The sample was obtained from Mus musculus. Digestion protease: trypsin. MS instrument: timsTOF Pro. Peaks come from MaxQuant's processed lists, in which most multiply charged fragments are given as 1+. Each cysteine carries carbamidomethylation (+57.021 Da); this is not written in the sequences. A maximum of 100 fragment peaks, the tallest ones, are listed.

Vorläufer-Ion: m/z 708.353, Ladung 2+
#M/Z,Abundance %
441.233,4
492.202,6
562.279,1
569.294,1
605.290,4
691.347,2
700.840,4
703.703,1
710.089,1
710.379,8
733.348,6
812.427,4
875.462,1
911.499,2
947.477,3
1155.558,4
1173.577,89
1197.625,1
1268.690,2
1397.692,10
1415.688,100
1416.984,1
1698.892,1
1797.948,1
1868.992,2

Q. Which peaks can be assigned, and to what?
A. 441.233 = int PEK[hydroxyisobutyryl] | 492.202 = y4 | 569.294 = int PEK[hydroxyisobutyryl]Q | 605.290 = y5 | 733.348 = y6 | 947.477 = y7 | 1155.558 = y9-H2O | 1173.577 = y9

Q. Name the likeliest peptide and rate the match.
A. ELPEK[hydroxyisobutyryl]QIDDSR (probable, 90%)